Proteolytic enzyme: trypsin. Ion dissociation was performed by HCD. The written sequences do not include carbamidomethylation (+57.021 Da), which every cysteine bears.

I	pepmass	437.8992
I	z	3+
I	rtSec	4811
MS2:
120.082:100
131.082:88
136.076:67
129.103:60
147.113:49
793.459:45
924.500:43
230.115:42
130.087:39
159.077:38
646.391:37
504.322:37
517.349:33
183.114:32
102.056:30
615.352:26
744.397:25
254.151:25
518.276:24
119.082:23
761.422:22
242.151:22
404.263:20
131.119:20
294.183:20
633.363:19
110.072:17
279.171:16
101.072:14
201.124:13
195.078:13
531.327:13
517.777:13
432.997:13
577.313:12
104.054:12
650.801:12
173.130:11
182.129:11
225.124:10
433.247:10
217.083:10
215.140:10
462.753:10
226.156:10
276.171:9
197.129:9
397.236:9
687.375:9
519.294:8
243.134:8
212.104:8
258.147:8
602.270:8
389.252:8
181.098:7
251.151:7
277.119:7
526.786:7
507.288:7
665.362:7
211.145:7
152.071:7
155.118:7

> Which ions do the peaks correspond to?
147.113: y1, 404.263: y3, 517.349: y4, 646.391: y5, 793.459: y6, 397.236: y6++, 924.500: y7, 462.753: y7++, 526.786: y8++, 577.313: y9++, 159.077: b2, 129.103: y1-H2O, 130.087: y1-NH3, 517.777: y8-H2O++, 518.276: y8-NH3++, 131.082: a2, 197.129: internal LT-H2O, 212.104: internal TQ-H2O, 215.140: internal LT, 225.124: internal EL-H2O, 230.115: internal TQ, 243.134: internal EL, 277.119: internal FE, 101.072: Imm-Q, 102.056: Imm-E, 104.054: Imm-M, 120.082: Imm-F

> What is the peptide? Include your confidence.
SATQMFELTRK (prob. 0.99)

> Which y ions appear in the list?
y1, y3, y4, y5, y6, y7, y8 and y9.

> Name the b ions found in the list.
b2.

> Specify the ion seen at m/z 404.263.
Identity of m/z 404.263: y3 - the last 3 residues (TRK), charge 1+.

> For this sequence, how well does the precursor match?
Computed m/z 437.8957, giving +8.0 ppm error.